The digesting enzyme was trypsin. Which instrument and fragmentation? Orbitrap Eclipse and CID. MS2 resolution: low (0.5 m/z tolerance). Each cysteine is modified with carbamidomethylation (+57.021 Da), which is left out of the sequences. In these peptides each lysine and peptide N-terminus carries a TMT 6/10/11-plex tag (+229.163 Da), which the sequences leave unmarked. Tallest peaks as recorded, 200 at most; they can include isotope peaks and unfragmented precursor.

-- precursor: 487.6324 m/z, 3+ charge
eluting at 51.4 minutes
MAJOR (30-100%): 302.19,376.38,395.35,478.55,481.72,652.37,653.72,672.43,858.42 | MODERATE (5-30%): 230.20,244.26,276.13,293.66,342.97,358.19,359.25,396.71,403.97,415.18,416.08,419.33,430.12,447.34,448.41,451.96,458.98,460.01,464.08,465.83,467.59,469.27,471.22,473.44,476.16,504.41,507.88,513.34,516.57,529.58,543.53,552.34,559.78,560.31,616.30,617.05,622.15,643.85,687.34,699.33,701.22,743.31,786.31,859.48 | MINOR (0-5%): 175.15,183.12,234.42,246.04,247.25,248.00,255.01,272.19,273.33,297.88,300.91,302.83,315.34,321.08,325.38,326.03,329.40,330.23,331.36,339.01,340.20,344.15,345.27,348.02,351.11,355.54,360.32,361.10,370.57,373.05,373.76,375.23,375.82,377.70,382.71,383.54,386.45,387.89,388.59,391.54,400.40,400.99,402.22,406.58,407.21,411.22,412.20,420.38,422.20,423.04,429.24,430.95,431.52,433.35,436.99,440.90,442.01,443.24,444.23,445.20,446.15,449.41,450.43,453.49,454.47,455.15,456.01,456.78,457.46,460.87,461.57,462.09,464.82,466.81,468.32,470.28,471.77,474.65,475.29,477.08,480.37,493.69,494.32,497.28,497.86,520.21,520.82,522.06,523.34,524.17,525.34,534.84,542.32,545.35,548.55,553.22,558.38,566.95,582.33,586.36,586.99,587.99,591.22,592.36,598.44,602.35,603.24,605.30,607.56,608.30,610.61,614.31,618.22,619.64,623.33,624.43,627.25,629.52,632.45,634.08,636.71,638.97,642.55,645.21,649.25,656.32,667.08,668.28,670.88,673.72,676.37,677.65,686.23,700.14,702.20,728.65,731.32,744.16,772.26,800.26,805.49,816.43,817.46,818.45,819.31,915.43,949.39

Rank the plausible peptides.
LSLEADRAK
Estimated probability: 0.99
Could also be: none

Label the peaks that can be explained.
376.38 → y1
447.34 → y2
302.19 → y3++
395.35 → y5++
672.43 → b4
858.42 → b6
358.19 → y1-H2O
430.12 → b2 or b6++
543.53 → b8++ or b3
481.72 → precursor-H2O+++
448.41 → y2 isotope
859.48 → b6 isotope

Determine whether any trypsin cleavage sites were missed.
1 skipped, after R7.